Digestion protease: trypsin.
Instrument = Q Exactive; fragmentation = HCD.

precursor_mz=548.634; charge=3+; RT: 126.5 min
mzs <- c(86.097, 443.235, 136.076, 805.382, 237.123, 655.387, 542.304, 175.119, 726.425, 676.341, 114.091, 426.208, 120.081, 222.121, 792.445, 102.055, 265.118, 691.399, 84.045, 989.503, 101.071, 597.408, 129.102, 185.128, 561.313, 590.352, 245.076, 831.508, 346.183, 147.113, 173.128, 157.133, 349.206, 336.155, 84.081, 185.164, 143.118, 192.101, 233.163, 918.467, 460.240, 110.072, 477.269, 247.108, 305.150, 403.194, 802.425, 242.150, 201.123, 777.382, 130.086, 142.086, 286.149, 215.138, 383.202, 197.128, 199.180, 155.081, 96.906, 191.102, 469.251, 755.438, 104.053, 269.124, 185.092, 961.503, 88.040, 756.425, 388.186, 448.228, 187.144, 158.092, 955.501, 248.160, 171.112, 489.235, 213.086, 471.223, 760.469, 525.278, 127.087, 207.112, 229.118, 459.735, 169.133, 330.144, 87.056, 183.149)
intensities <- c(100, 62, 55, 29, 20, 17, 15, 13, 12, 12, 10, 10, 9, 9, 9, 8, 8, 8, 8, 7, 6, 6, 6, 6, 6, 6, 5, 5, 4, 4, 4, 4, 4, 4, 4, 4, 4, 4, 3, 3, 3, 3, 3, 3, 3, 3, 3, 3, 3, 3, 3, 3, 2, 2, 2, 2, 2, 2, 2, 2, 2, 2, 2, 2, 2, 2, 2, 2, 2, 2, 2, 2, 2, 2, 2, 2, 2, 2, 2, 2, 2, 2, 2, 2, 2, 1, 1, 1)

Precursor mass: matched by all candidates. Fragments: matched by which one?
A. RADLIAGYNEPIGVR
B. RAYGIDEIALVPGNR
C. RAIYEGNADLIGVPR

B (RAYGIDEIALVPGNR). Matching b and y ions: 2 for A, 15 for B and 1 for C.

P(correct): 0.99
Peaks accounted for: 175.12 y(1), 346.18 y(3), 443.24 y(4), 222.12 y(4)(2+), 542.30 y(5), 655.39 y(6), 726.43 y(7), 448.23 b(4), 561.31 b(5), 676.34 b(6), 805.38 b(7), 403.19 b(7)(2+), 918.47 b(8), 459.74 b(8)(2+), 989.50 b(9), 158.09 y(1)-NH3, 426.21 y(4)-NH3, 525.28 y(5)-NH3, 961.50 a(9), 127.09 int. PG-CO, 143.12 int. GI-CO, 155.08 int. PG, 157.13 int. IA-CO, 169.13 int. VP-CO, 171.11 int. GI, 185.13 int. IA, 197.13 int. VP, 201.12 int. ID-CO, 229.12 int. ID, 245.08 int. DE, 269.12 int. PGN, 84.05 E-H2O immonium, 86.10 L/I immonium, 87.06 N immonium, 88.04 D immonium, 102.06 E immonium, 136.08 Y immonium
Further peaks fit a co-eluting peptide: TYAYPIVLR [z=2] - 265.12 b(2), 336.16 b(3), 597.41 y(5), 760.47 y(6), 831.51 y(7)